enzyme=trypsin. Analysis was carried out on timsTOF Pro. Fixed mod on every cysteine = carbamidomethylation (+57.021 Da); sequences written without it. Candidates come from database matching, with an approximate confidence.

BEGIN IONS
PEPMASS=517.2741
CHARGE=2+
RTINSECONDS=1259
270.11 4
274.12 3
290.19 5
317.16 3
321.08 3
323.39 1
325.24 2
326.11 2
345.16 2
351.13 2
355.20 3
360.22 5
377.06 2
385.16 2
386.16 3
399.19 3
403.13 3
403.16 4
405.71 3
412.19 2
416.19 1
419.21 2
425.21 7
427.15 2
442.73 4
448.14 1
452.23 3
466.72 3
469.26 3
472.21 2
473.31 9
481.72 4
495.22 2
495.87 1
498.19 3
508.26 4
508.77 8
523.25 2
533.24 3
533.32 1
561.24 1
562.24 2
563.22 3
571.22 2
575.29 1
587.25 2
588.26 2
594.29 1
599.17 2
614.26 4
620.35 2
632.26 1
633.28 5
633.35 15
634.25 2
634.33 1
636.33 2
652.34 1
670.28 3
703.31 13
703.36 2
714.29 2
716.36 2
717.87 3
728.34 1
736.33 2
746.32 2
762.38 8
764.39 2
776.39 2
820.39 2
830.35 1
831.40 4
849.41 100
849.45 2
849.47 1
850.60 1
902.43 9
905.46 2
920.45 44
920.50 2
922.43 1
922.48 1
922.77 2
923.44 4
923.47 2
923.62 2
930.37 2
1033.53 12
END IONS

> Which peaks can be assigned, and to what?
360.22 -> y4; 473.31 -> y5 +L; 633.35 -> y6 +C; 762.38 -> y7 +E; 849.41 -> y8 +S; 425.21 -> y8^2; 920.45 -> y9 +A; 561.24 -> b5; 831.40 -> y8-18; 902.43 -> y9-18; 533.24 -> a5; 508.26 -> p-18^2; 508.77 -> p-17^2; 1033.53 -> p; 403.16 -> internal ECL; 416.19 -> internal CLAA

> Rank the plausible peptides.
LASECLAAAK
Estimated confidence: 99%

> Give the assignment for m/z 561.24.
Peak at m/z 561.24, assigned b5: the first 5 residues (LASEC), charge 1+.

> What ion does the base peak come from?
m/z: 849.41 | Ion: y8 | Description: the last 8 residues (SECLAAAK), charge 1+

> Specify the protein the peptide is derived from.
Small ribosomal subunit protein uS7 (rpsG, A5FMY4), residues 122 to 131.

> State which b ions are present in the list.
b5.